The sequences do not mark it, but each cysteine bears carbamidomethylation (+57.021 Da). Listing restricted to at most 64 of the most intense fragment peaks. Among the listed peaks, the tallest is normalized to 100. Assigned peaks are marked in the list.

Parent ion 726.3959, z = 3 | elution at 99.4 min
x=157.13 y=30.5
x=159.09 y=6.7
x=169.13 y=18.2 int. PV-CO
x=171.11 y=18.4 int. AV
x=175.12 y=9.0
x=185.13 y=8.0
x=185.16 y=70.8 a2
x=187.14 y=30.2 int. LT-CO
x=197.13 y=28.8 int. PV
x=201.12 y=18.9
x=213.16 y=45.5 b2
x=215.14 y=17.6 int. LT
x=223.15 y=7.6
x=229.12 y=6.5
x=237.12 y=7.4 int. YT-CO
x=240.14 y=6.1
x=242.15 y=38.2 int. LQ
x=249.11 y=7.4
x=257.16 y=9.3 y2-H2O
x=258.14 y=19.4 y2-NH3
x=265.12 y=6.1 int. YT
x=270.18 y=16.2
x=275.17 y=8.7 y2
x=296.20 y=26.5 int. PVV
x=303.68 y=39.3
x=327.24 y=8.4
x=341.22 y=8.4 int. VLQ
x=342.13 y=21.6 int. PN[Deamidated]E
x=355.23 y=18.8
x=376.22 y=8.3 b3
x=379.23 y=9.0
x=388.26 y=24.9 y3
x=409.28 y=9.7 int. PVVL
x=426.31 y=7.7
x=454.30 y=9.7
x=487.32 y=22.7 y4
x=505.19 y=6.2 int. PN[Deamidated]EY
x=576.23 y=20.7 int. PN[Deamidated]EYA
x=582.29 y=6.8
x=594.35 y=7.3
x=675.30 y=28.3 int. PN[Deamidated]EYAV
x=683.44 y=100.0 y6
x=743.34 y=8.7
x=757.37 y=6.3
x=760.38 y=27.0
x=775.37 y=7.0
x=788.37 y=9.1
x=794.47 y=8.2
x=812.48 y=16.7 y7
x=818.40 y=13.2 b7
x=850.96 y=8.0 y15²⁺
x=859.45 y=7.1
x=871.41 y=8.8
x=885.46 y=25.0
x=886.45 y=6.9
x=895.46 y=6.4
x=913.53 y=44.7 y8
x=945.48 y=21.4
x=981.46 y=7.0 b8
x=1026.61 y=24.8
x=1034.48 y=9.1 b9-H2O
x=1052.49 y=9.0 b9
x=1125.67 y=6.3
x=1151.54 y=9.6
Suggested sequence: IVYTPN[Deamidated]EYAVLTEPVVLQK - probable, 95%
Precursor mass error: -0.4 ppm
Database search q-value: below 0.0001
Residues the ladder does not order: I1-V2, P5-E7, V10-L11, P14-V15, Q18-K19

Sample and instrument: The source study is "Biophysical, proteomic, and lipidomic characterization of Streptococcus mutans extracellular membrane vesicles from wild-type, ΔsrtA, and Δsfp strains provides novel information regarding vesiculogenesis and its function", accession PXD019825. Sample from Streptococcus mutans serotype C. Sample conditions: material: cytoplasmic membrane; medium: Terleckyj defined medium; genotype: wild type. Digestion of the proteins employed trypsin. The peptides were measured on Q Exactive HF.